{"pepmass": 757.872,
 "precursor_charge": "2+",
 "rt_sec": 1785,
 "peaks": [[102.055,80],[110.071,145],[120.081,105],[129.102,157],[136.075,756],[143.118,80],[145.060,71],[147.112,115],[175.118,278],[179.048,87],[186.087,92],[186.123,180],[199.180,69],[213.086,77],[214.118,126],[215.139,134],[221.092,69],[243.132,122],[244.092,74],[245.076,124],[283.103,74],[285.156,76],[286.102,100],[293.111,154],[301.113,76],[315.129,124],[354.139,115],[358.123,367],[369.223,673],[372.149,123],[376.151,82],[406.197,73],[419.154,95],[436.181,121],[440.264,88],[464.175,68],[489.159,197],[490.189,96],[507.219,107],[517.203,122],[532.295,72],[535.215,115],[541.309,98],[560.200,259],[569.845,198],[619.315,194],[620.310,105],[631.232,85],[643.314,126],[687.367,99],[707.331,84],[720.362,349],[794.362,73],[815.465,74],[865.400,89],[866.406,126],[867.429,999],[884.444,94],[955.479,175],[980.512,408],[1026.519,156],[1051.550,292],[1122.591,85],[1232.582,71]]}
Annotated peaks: 867.429 -> y9; 136.075 -> immonium Y; 980.512 -> y10; 720.362 -> y8; 1051.550 -> y11; 175.118 -> y1; 619.315 -> y7; 214.118 -> internal AAA; 315.129 -> internal N[Deamidated]GAA; 517.203 -> b6-H2O; 436.181 -> a5; 535.215 -> b6; 507.219 -> a6; 120.081 -> immonium F; 1122.591 -> y12; 301.113 -> internal GN[Deamidated]GA; 244.092 -> internal N[Deamidated]GA; 221.092 -> b2; 464.175 -> b5
Top hit: YGN[Deamidated]GAAIFTSSGAAAR
Confidence: 90%
Competing matches: none close
Mods: deamidation on N3
Formula: C65H99N19O23
Bonds covered: 8 of 15
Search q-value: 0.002
Neutral mass: 1513.729 Da
Residues the ladder does not order: Y1-G2, N3-G4, S10-A15

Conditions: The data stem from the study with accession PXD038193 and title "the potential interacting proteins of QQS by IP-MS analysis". The sample is from Arabidopsis thaliana. Conditions of this sample: material: anthers; time: flower stage 12-15; genotype: wild type; extract: anti-FLAG immunoprecipitation. Digest: trypsin. The measurements used LTQ as the mass spectrometer and HCD for fragmentation.